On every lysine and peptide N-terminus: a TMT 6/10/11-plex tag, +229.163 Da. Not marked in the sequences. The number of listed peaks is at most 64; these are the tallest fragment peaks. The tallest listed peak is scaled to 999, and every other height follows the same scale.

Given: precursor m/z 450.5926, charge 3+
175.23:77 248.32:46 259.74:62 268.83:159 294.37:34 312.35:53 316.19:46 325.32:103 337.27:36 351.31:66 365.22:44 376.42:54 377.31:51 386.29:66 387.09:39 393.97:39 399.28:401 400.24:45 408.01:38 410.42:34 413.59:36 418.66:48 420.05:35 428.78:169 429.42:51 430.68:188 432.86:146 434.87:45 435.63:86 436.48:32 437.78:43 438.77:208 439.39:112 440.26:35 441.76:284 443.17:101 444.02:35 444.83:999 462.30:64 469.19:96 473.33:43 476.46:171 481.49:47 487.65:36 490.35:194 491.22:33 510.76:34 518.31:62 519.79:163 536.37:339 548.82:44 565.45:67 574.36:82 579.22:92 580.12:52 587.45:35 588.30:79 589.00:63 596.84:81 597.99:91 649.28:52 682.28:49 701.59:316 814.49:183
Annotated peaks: 175.23 [y1+ +R] | 312.35 [y2+ +H] | 399.28 [y3+ +S] | 536.37 [y4+ +H] | 268.83 [y4++] | 430.68 [y7++ +PNL] | 490.35 [b2+ +FL] | 587.45 [b3+ +P] | 701.59 [b4+ +N] | 351.31 [b4++] | 814.49 [b5+ +L] | 476.46 [b6++ +H] | 519.79 [b7++ +S] | 325.32 [y5++ or y8+++] | 444.83 [prec-H2O+++] | 400.24 [y3+ isotope] | 491.22 [b2+ isotope]
Sequences that fit:
1) FLPNLHSHR (confidence 0.99)
Modifications: only the fixed ones | Calculated mass: 1348.7567 Da | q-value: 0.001 | Measured neutral mass: 1348.756 Da | Order not shown by the fragments: F1-L2

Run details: Digestion: trypsin. Acquired on Orbitrap Fusion Lumos with CID. Fragment tolerance: 0.5 m/z.